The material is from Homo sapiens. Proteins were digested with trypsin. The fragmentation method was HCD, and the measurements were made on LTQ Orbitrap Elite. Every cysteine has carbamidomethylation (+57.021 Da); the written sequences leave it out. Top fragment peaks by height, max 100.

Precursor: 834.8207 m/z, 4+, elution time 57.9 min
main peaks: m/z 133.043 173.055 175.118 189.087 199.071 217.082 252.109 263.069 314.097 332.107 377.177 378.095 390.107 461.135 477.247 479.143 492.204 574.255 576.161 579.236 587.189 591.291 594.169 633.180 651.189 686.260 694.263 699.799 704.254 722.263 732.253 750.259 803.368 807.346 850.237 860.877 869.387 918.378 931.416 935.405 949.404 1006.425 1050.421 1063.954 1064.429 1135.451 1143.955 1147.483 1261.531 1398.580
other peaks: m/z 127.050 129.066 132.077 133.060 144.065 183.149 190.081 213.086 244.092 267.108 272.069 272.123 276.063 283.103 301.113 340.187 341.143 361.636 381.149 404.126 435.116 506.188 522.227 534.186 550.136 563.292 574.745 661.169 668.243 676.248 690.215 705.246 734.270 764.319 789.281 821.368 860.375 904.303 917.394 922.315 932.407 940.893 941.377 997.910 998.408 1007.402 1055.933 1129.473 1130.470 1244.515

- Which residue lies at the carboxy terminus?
  It is arginine (R).

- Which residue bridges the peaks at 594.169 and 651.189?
  A gap of 57.020 fits glycine (G), residue mass 57.021.

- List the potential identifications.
  DTDM(+15.99)DGVGDQCDNCPLEHNPDQLDSDSDR
ID confidence: almost certain

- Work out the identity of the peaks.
  y1 175.12; y3 377.18; y4 492.20; y5 579.24; y6 694.26; y7 807.35; y8 935.41; y9 1050.42; y10 1147.48; y11 1261.53; y12 1398.58; y12²⁺ 699.80; y13²⁺ 764.32; y15²⁺ 869.39; y16²⁺ 949.40; y17²⁺ 1006.43; y19²⁺ 1143.96; b2 217.08; b3 332.11; b4 479.14; b5 594.17; b6 651.19; b7 750.26; b9 922.32; y6-H2O 676.25; y8-H2O 917.39; y8-NH3 918.38; y10-H2O 1129.47; y10-NH3 1130.47; y11-NH3 1244.52; y15-H2O²⁺ 860.38; y15-NH3²⁺ 860.88; y16-NH3²⁺ 940.89; y17-NH3²⁺ 997.91; y19-NH3²⁺ 1135.45; b2-H2O 199.07; b3-H2O 314.10; b4-H2O 461.14; b5-H2O 576.16; b6-CH4SO 587.19; b6-H2O 633.18; b7-CH4SO 686.26; b7-H2O 732.25; b8-H2O 789.28; b9-H2O 904.30; a2 189.09; a7 722.26; int(DG) 173.06; int(PD) 213.09; int(DQ) 244.09; int(HN) 252.11; int(DM(+15.99)) 263.07; int(EH) 267.11; int(DGV) 272.12; int(CD) 276.06; int(GDQ) 301.11; int(PLE) 340.19; int(PDQ) 341.14; int(DM(+15.99)D) 378.10; int(EHN) 381.15; int(CDN) 390.11; int(DQC) 404.13; int(DM(+15.99)DG) 435.12; int(PLEH) 477.25; int(CDNC) 550.14; int(PLEHN) 591.29; immonium C(cam) 133.04; y17-NH3²⁺ M+1 998.41

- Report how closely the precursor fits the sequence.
  By calculation the m/z is 834.8203, which means an error of +0.5 ppm.

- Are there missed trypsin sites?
  Missed cleavages: none.